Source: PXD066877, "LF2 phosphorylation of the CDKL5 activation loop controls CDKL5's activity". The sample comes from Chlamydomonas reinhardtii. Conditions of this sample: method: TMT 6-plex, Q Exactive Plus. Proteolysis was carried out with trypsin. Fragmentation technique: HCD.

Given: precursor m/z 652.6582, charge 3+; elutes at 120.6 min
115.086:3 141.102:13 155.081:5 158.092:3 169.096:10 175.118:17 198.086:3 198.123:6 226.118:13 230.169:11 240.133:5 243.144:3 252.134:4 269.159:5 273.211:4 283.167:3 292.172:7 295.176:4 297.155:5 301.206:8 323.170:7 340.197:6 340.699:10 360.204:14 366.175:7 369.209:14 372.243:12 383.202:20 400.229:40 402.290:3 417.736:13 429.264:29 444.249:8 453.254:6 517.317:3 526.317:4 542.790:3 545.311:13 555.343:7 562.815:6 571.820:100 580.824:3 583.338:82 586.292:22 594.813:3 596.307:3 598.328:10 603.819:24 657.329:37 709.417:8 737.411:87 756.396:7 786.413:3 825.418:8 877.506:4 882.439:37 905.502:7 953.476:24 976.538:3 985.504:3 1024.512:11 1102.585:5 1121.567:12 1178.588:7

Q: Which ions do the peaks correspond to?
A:
b7: 737.411
b5: 583.338
y3: 400.229
y9-H3PO4: 882.439
y6: 657.329
b3: 429.264
y10-H3PO4: 953.476
y5: 586.292
y3-NH3: 383.202
y1: 175.118
internal PA-CO: 141.102
internal PQ: 226.118
b2: 372.243
y12-H3PO4: 1121.567
y11-H3PO4: 1024.512
whole tag: 230.169
internal PA: 169.096
b1: 301.206
a7: 709.417
y8-H3PO4: 825.418
b9: 905.502
y7: 756.396
a5: 555.343
y13-H3PO4: 1178.588
internal PGPA: 323.170
internal PQ-CO: 198.123
internal GP: 155.081
b12-H3PO4: 1102.585
internal PAA: 240.133
internal GPAA: 297.155
a9: 877.506
b4: 526.317
internal PGP: 252.134
a1: 273.211
y1-NH3: 158.092
b10: 976.538

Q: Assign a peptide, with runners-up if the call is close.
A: [+229.1629]-AAGPGPGPAAGS[+79.9663]VAGEPQR
Confidence: very high
Other possibilities: none found

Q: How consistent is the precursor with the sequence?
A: The deviation from the calculated m/z of 652.6561 is +3.2 ppm.

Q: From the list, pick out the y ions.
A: y1, y3, y5, y6 and y7.

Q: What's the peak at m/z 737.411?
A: Peak m/z 737.411 -> b7: the first 7 residues (AAGPGPG), charge 1+.